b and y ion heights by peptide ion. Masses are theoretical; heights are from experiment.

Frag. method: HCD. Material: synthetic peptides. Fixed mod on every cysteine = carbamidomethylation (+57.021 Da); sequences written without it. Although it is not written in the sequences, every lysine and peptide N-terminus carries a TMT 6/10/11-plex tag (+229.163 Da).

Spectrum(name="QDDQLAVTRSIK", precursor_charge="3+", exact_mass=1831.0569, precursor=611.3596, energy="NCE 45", peaks=[
    (358.229,0.26,"b1"),
    (366.750,0.03,"y4(2+)"),
    (376.276,0.62,"y1"),
    (417.274,0.03,"y5(2+)"),
    (466.808,0.02,"y6(2+)"),
    (473.256,0.37,"b2"),
    (489.360,0.19,"y2"),
    (502.327,0.04,"y7(2+)"),
    (558.869,0.02,"y8(2+)"),
    (576.392,0.41,"y3"),
    (588.283,0.98,"b3"),
    (622.898,0.16,"y9(2+)"),
    (628.843,0.05,"b9(2+)"),
    (672.359,0.01,"b10(2+)"),
    (680.411,0.08,"y10(2+)"),
    (716.341,1.00,"b4"),
    (728.901,0.02,"b11(2+)"),
    (737.925,0.12,"y11(2+)"),
    (829.425,0.36,"b5"),
    (833.541,0.04,"y5"),
    (900.462,0.30,"b6"),
    (932.609,0.03,"y6"),
    (999.531,0.06,"b7"),
    (1003.646,0.07,"y7"),
    (1100.578,0.03,"b8"),
    (1116.730,0.04,"y8"),
    (1244.789,0.03,"y9"),
    (1359.816,0.02,"y10"),
    (1474.843,0.04,"y11")
])

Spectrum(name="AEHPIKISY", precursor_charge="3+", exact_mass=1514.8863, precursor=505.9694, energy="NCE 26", peaks=[
    (182.081,0.02,"y1"),
    (269.113,0.05,"y2"),
    (284.158,0.18,"b3(2+)"),
    (301.207,0.02,"b1"),
    (332.684,0.06,"b4(2+)"),
    (382.197,0.02,"y3"),
    (389.226,0.13,"b5(2+)"),
    (430.250,0.31,"b2"),
    (475.300,0.67,"y6(2+)"),
    (543.829,0.01,"y7(2+)"),
    (567.309,1.00,"b3"),
    (567.855,0.15,"b6(2+)"),
    (624.397,0.03,"b7(2+)"),
    (667.913,0.01,"b8(2+)"),
    (739.455,0.37,"y4"),
    (852.539,0.07,"y5"),
    (949.592,0.16,"y6")
])

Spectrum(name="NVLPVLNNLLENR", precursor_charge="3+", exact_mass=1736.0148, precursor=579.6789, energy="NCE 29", peaks=[
    (289.162,0.09,"y2"),
    (418.204,0.29,"y3"),
    (443.282,0.46,"b2"),
    (531.289,0.74,"y4"),
    (556.366,0.95,"b3"),
    (644.373,0.13,"y5"),
    (752.487,1.00,"b5"),
    (758.416,0.12,"y6"),
    (865.571,0.11,"b6"),
    (872.458,0.57,"y7"),
    (985.543,0.26,"y8")
])

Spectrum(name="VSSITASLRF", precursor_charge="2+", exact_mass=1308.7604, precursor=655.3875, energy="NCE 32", peaks=[
    (166.086,0.09,"y1"),
    (322.187,0.06,"y2"),
    (329.239,0.53,"b1"),
    (416.271,0.16,"b2"),
    (435.271,0.04,"y3"),
    (503.303,0.18,"b3"),
    (522.303,0.04,"y4"),
    (572.848,0.73,"b9(2+)"),
    (593.341,0.10,"y5"),
    (616.387,0.30,"b4"),
    (694.388,0.17,"y6"),
    (717.434,0.34,"b5"),
    (788.472,0.33,"b6"),
    (807.472,0.11,"y7"),
    (875.504,0.42,"b7"),
    (894.504,0.18,"y8"),
    (981.536,1.00,"y9"),
    (988.588,0.13,"b8")
])

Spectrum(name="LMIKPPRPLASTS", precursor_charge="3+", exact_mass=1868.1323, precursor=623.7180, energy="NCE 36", peaks=[
    (106.050,0.09,"y1"),
    (207.098,0.26,"y2"),
    (294.130,0.02,"y3"),
    (343.254,0.31,"b1"),
    (472.822,1.00,"b4(2+)"),
    (474.295,0.23,"b2"),
    (521.348,0.07,"b5(2+)"),
    (569.875,0.02,"b6(2+)"),
    (575.304,0.09,"y6"),
    (587.379,0.20,"b3"),
    (641.888,0.16,"y10(2+)"),
    (647.925,0.16,"b7(2+)"),
    (698.430,0.13,"y11(2+)"),
    (752.994,0.05,"b9(2+)"),
    (763.950,0.33,"y12(2+)"),
    (788.512,0.21,"b10(2+)"),
    (828.457,0.06,"y8"),
    (832.028,0.16,"b11(2+)"),
    (882.552,0.05,"b12(2+)"),
    (925.510,0.47,"y9"),
    (944.637,0.06,"b4"),
    (1282.768,0.03,"y10")
])

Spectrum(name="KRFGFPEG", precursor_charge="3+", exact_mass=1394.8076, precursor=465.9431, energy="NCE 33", peaks=[
    (205.082,0.04,"y2"),
    (294.218,0.02,"b1(2+)"),
    (302.135,0.49,"y3"),
    (372.268,0.08,"b2(2+)"),
    (449.203,0.04,"y4"),
    (474.313,0.24,"b4(2+)"),
    (547.847,1.00,"b5(2+)"),
    (660.895,0.16,"b7(2+)")
])

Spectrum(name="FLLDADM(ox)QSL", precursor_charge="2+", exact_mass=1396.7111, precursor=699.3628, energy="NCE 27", peaks=[
    (132.102,0.12,"y1"),
    (219.134,0.42,"y2"),
    (347.193,0.21,"y3"),
    (377.239,0.08,"b1"),
    (490.323,0.22,"b2"),
    (494.228,0.05,"y4"),
    (603.407,0.50,"b3"),
    (609.255,0.02,"y5"),
    (718.434,0.58,"b4"),
    (789.471,0.50,"b5"),
    (795.319,0.01,"y7"),
    (904.498,1.00,"b6"),
    (1051.533,0.53,"b7"),
    (1179.592,0.18,"b8")
])

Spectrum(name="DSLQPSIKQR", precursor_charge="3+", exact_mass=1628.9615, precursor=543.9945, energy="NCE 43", peaks=[
    (175.119,0.71,"y1"),
    (303.178,0.12,"y2"),
    (330.721,0.04,"y3(2+)"),
    (345.197,0.56,"b1"),
    (387.263,0.06,"y4(2+)"),
    (430.779,0.02,"y5(2+)"),
    (432.229,1.00,"b2"),
    (479.306,0.40,"y6(2+)"),
    (543.335,0.10,"y7(2+)"),
    (545.313,0.88,"b3"),
    (599.877,0.04,"y8(2+)"),
    (643.393,0.37,"y9(2+)"),
    (660.435,0.07,"y3"),
    (664.403,0.08,"b8(2+)"),
    (673.372,0.59,"b4"),
    (728.432,0.15,"b9(2+)"),
    (770.425,0.01,"b5"),
    (773.519,0.03,"y4"),
    (857.457,0.08,"b6"),
    (860.552,0.06,"y5"),
    (957.604,0.40,"y6"),
    (970.541,0.04,"b7"),
    (1085.663,0.04,"y7")
])

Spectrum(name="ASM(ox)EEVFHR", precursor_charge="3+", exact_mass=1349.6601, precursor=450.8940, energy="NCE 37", peaks=[
    (156.593,0.07,"y2(2+)"),
    (175.119,0.61,"y1"),
    (230.127,0.09,"y3(2+)"),
    (279.661,0.03,"y4(2+)"),
    (301.207,0.27,"b1"),
    (312.178,0.36,"y2"),
    (388.239,0.82,"b2"),
    (459.246,1.00,"y3"),
    (535.275,0.42,"b3"),
    (558.315,0.66,"y4"),
    (664.317,0.31,"b4"),
    (687.357,0.20,"y5"),
    (793.360,0.13,"b5"),
    (816.400,0.07,"y6"),
    (892.428,0.01,"b6")
])

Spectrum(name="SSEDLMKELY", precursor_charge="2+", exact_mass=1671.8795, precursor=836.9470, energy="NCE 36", peaks=[
    (182.081,0.04,"y1"),
    (317.202,0.19,"b1"),
    (404.234,0.06,"b2"),
    (533.277,0.16,"b3"),
    (625.347,0.26,"b7(2+)"),
    (648.304,1.00,"b4"),
    (689.868,0.89,"b8(2+)"),
    (746.410,0.32,"b9(2+)"),
    (761.388,0.38,"b5"),
    (781.466,0.23,"y4"),
    (892.428,0.32,"b6"),
    (912.506,0.18,"y5"),
    (1025.590,0.34,"y6"),
    (1140.617,0.11,"y7"),
    (1269.660,0.05,"y8"),
    (1356.692,0.09,"y9")
])

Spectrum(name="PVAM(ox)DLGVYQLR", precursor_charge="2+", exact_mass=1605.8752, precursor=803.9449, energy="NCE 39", peaks=[
    (175.119,0.56,"y1"),
    (288.203,0.10,"y2"),
    (327.223,0.04,"b1"),
    (416.262,0.15,"y3"),
    (426.291,0.48,"b2"),
    (497.328,0.31,"b3"),
    (579.325,0.08,"y4"),
    (678.393,0.03,"y5"),
    (735.415,0.14,"y6"),
    (759.391,0.13,"b5"),
    (848.499,1.00,"y7"),
    (872.475,0.01,"b6"),
    (929.496,0.11,"b7"),
    (963.526,0.17,"y8"),
    (1028.565,0.07,"b8"),
    (1432.771,0.01,"b11")
])

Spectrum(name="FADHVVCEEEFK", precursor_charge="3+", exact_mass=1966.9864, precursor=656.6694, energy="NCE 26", peaks=[
    (350.684,1.00,"b4(2+)"),
    (376.276,0.45,"y1"),
    (400.219,0.65,"b5(2+)"),
    (449.753,0.46,"b6(2+)"),
    (523.344,0.34,"y2"),
    (529.768,0.22,"b7(2+)"),
    (535.755,0.10,"y6(2+)"),
    (563.303,0.20,"b3"),
    (585.289,0.06,"y7(2+)"),
    (594.289,0.25,"b8(2+)"),
    (652.387,0.40,"y3"),
    (658.811,0.26,"b9(2+)"),
    (700.362,0.44,"b4"),
    (723.332,0.28,"b10(2+)"),
    (781.429,0.34,"y4"),
    (796.866,0.06,"b11(2+)"),
    (799.430,0.20,"b5"),
    (898.498,0.17,"b6"),
    (910.472,0.27,"y5"),
    (1070.503,0.50,"y6"),
    (1169.571,0.26,"y7")
])

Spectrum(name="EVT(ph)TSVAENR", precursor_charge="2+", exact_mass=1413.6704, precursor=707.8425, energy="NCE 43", peaks=[
    (175.119,0.76,"y1"),
    (289.162,0.96,"y2"),
    (359.213,1.00,"b1"),
    (418.204,0.06,"y3"),
    (458.281,0.26,"b2"),
    (489.242,0.18,"y4"),
    (588.310,0.10,"y5"),
    (776.390,0.19,"y7")
])

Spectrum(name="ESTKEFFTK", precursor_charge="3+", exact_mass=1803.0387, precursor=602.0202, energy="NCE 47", peaks=[
    (359.213,1.00,"b1"),
    (376.276,0.93,"y1"),
    (446.245,0.41,"b2"),
    (452.779,0.14,"b4(2+)"),
    (477.323,0.59,"y2"),
    (517.300,0.39,"b5(2+)"),
    (547.292,0.24,"b3"),
    (590.834,0.16,"b6(2+)"),
    (624.392,0.36,"y3"),
    (629.384,0.02,"y6(2+)"),
    (664.369,0.05,"b7(2+)"),
    (679.908,0.02,"y7(2+)"),
    (723.424,0.05,"y8(2+)"),
    (771.460,0.29,"y4"),
    (900.503,0.17,"y5"),
    (904.550,0.02,"b4"),
    (1033.593,0.05,"b5")
])